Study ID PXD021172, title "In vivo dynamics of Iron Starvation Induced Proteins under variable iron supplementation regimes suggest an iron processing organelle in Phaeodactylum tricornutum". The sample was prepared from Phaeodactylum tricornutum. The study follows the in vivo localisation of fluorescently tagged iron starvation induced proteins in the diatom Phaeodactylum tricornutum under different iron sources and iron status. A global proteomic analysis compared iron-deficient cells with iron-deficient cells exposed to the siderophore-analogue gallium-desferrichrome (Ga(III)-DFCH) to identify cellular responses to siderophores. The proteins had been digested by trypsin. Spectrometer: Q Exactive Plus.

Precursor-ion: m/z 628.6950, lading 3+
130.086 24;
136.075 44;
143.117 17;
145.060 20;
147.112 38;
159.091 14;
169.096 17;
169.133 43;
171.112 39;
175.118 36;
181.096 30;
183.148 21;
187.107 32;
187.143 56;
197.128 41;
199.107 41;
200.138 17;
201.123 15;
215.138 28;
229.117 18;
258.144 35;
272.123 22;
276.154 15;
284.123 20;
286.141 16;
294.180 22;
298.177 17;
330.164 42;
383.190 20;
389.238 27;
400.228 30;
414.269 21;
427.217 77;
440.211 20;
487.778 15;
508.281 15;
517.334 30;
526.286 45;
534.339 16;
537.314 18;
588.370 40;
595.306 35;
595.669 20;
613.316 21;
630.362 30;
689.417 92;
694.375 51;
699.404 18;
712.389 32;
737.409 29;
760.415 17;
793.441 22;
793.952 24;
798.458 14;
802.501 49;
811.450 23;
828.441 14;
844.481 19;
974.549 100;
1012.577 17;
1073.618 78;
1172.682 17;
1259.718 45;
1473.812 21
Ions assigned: 147.112 = y1 +K; 276.154 = y2 +E; 389.238 = y3 +L; 517.334 = y4 +K; 588.370 = y5 +A; 689.417 = y6 +T; 802.501 = y7 +L; 974.549 = y8 +D(+57.02); 487.778 = y8++; 1073.618 = y9 +V; 537.314 = y9++; 1172.682 = y10 +V; 1259.718 = y11 +S; 630.362 = y11++; 1473.812 = y13 +DV; 737.409 = y13++; 793.952 = y14++ +I; 844.481 = y15++ +T; 595.669 = y16+++ +P; 197.128 = b2 +VP; 298.177 = b3 +T; 526.286 = b5 +ID; 712.389 = b7 +VS; 811.450 = b8 +V; 130.086 = y1-NH3; 258.144 = y2-H2O; 694.375 = b7-H2O; 793.441 = b8-H2O; 169.133 = a2; 169.096 = int(VS-H2O); 171.112 = int(PT-CO); 181.096 = int(PT-H2O); 187.107 = int(VS); 187.143 = int(TI-CO); 199.107 = int(PT); 200.138 = int(AK); 201.123 = int(ID-CO); 215.138 = int(TI); 229.117 = int(ID); 272.123 = int(VD(+57.02)); 286.141 = int(D(+57.02)L); 330.164 = int(TID); 414.269 = int(LTAK); 427.217 = int(PTID); 613.316 = int(PTIDVS)
Proposed sequence: VPTIDVSVVD(+57.02)LTAKLEK
Conf.: 0.90
Monoisotopic mass: 1883.0615 Da; Precursor error: +0.9 ppm; Protein: Glyceraldehyde-3-phosphate dehydrogenase (GapC1, Q9M7R4); Position in protein: 274-290; Taxon: Phaeodactylum tricornutum; Precursor neutral mass: 1883.063 Da; Residues whose order the peaks leave open: none